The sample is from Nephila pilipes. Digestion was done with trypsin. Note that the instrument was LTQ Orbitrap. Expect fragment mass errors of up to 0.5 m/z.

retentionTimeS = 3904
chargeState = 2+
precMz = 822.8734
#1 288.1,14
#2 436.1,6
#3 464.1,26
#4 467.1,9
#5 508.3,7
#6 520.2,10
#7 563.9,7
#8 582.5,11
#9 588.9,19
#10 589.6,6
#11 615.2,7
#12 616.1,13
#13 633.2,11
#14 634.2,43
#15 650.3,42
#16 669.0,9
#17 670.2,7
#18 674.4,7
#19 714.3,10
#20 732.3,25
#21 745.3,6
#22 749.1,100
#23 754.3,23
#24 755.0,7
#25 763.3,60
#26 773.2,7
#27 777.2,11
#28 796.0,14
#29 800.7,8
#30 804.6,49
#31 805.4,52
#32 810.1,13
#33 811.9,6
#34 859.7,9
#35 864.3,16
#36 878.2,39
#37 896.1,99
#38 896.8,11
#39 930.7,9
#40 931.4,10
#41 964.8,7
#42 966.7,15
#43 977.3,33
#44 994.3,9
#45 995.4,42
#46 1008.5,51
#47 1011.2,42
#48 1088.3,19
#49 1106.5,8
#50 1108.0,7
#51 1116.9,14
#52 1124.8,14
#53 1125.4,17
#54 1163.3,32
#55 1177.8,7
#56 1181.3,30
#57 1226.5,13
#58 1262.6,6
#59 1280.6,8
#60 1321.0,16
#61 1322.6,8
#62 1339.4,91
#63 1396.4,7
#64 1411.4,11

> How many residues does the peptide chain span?
The peptide is 15 residues long.

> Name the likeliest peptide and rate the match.
YSNVGEVDFNTIGET
Certainty: 99%

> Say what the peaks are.
288.1 y3-H2O, 436.1 a4, 464.1 b4, 520.2 y5, 616.1 y6-H2O, 633.2 b6-NH3, 634.2 y6, 650.3 b6, 732.3 b7-NH3, 749.1 b7, 864.3 b8, 896.1 y8, 994.3 b9-NH3, 995.4 y9, 1011.2 b9, 1106.5 y10-H2O, 1125.4 b10, 1181.3 y11, 1226.5 b11, 1262.6 y12-H2O, 1280.6 y12, 1322.6 b12-NH3, 1339.4 b12, 1396.4 b13

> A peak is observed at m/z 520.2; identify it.
m/z 520.2 is labelled y5, which refers to the last 5 residues (TIGET), charge 1+.